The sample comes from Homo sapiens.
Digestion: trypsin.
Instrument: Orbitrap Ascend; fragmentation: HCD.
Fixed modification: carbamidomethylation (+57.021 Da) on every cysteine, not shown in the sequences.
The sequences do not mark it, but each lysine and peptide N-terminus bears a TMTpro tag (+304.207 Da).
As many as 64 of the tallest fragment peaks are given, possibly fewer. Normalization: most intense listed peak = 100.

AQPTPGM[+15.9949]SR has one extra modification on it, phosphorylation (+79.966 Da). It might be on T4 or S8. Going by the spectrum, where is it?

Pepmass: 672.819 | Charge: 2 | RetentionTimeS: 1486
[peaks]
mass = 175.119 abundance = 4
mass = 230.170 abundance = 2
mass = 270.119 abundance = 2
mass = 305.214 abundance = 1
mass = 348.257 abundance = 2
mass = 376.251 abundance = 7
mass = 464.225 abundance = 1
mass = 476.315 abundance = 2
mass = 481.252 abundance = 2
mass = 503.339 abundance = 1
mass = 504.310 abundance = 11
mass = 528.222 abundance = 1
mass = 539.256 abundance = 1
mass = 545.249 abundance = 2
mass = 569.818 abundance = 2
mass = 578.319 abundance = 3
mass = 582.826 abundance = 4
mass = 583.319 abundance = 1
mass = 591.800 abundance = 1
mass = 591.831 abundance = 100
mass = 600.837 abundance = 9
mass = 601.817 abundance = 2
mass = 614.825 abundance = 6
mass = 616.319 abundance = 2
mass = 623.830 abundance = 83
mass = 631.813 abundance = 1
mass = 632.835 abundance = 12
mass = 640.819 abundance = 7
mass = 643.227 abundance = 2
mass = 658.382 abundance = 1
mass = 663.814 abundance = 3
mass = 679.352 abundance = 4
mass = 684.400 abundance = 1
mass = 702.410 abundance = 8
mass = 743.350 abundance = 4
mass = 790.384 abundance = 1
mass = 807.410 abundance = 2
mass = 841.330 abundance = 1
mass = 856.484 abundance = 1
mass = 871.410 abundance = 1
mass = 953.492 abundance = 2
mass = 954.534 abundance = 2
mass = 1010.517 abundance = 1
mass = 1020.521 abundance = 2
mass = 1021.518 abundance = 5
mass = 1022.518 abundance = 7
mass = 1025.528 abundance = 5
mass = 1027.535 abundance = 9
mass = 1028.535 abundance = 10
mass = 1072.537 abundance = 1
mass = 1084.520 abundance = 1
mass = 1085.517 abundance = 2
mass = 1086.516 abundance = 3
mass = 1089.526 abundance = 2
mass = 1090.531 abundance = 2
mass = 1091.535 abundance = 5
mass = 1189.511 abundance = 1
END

Fits S8, not T4: y5 at 643.227, b4 at 702.410 and b6 at 856.484. The site is S8: AQPTPGM[+15.9949]S[+79.9663]R.

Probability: 99%
Annotation:
ion	m/z
y1	175.119
intact tag	305.214
a1	348.257
b1	376.251
a2	476.315
b2	504.310
y5-H3PO4	545.249
parent-H3PO4(2+)	623.830
parent-CH4SO(2+)	640.819
y5	643.227
parent-H2O(2+)	663.814
b4-H2O	684.400
b4	702.410
y7-H3PO4	743.350
y7	841.330
b6	856.484
y8-H3PO4	871.410
b8-H3PO4	1072.537